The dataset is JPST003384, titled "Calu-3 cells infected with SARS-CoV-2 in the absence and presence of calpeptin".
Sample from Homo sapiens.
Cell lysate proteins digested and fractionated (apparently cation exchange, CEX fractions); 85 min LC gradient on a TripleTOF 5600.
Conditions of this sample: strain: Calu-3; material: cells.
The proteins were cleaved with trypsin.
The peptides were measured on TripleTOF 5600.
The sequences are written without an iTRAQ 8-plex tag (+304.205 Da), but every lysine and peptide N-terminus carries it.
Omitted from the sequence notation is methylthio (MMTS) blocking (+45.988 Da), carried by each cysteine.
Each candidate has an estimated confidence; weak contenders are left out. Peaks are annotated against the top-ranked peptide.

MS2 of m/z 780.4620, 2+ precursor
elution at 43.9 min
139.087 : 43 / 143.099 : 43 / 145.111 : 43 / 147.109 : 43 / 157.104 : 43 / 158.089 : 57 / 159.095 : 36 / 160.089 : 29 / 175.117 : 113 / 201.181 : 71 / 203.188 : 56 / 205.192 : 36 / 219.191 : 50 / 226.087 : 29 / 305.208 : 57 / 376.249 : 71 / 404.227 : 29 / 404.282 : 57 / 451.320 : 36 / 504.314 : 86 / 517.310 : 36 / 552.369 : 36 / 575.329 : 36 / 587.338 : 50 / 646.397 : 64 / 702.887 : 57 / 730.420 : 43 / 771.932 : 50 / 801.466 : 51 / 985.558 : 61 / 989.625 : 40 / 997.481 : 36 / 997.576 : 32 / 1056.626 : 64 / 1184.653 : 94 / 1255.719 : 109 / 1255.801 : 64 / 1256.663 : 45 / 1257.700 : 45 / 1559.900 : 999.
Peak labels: 175.117 [y1], 376.249 [b1], 404.227 [y4], 504.314 [b2], 517.310 [y5], 730.420 [y7], 801.466 [y8], 1056.626 [y11], 1184.653 [y12]
Matches:
1. AQAALAVNISAAR (prob. 0.99)
Mods: only the fixed ones | Matched intensity: 19% | Cleavages seen: 7 of 12 | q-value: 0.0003 | Source protein: T-complex protein 1 subunit zeta (CCT6A, P40227) | Location: 16-28 | Protein's organism: Homo sapiens | Neutral mass: 1558.909 Da | Residues the ladder does not order: A3-L5, V7-N8, S10-A12